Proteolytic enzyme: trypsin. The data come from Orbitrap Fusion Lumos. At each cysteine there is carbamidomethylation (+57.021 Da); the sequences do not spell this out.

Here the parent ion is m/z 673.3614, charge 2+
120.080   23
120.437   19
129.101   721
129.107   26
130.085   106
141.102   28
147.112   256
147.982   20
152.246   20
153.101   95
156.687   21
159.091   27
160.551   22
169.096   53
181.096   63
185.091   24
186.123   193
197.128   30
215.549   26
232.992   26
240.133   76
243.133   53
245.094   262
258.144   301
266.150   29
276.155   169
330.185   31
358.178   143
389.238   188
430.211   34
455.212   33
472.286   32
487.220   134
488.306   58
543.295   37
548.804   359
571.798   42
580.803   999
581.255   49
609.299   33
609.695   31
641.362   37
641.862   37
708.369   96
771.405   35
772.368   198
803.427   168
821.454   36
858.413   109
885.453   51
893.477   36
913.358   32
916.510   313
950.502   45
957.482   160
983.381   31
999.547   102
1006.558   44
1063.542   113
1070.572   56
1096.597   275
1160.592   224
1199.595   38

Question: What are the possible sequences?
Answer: GKPM(+15.99)IEWVIEK
Confidence: 99%

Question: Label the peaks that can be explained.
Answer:
129.101: y1-H2O
130.085: y1-NH3
147.112: y1
159.091: Imm-W
169.096: b2-NH3
186.123: b2
243.133: internal-IE
245.094: internal-PM(+15.99)
258.144: y2-H2O
266.150: b3-NH3
276.155: y2
358.178: internal-PM(+15.99)I
389.238: y3
430.211: b4
487.220: internal-PM(+15.99)IE
488.306: y4
543.295: b5
548.804: y9-CH4SO(2+)
571.798: y9-H2O(2+)
580.803: y9(2+)
641.362: precursor-CH4SO(2+)
641.862: precursor-CH4SO(2+) isotope
772.368: internal-PM(+15.99)IEWV
803.427: y6
858.413: b7
916.510: y7
957.482: b8
999.547: y8-CH4SO
1063.542: y8
1070.572: b9
1096.597: y9-CH4SO
1160.592: y9

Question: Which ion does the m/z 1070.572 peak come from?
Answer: You are looking at b9 at m/z 1070.572, which corresponds to the first 9 residues (GKPMIEWVI), charge 1+.